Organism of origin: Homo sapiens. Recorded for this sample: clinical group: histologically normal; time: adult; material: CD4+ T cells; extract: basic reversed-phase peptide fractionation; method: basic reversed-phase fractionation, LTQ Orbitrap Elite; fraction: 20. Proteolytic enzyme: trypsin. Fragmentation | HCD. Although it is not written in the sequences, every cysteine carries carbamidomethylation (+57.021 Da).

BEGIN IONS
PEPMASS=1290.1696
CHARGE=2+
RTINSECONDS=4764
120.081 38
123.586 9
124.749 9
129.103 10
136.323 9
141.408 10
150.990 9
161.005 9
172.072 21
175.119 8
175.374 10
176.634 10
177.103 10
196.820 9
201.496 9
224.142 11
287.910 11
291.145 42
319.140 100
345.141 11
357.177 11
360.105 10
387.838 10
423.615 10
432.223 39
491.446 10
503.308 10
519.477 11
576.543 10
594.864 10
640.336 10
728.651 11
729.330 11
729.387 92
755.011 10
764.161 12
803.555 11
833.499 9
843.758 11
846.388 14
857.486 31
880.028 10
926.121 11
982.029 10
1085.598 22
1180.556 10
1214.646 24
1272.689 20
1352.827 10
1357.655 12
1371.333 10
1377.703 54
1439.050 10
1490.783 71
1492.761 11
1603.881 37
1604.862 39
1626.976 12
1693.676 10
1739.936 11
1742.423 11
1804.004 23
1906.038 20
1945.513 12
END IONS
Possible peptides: {"(carb)-AGFIQDTSLILYEEVKPNLTER": "99%"}
Precursor error: -1.3 ppm | Protein: Ubiquitin carboxyl-terminal hydrolase 7 (USP7, Q93009) | Species: Homo sapiens | Neutral mass: 2578.325 Da | Residues whose order the peaks leave open: A1-G2, Q5-T7, S8-L9, E14-V15, P17-E21
Annotation: 175.119: y1, 729.387: y6, 857.486: y7, 1085.598: y9, 1214.646: y10, 1377.703: y11, 1490.783: y12, 1603.881: y13, 1804.004: y15, 172.072: b2, 319.140: b3, 432.223: b4, 291.145: a3, 345.141: internal-QDT, 357.177: internal-IQD, 120.081: F immonium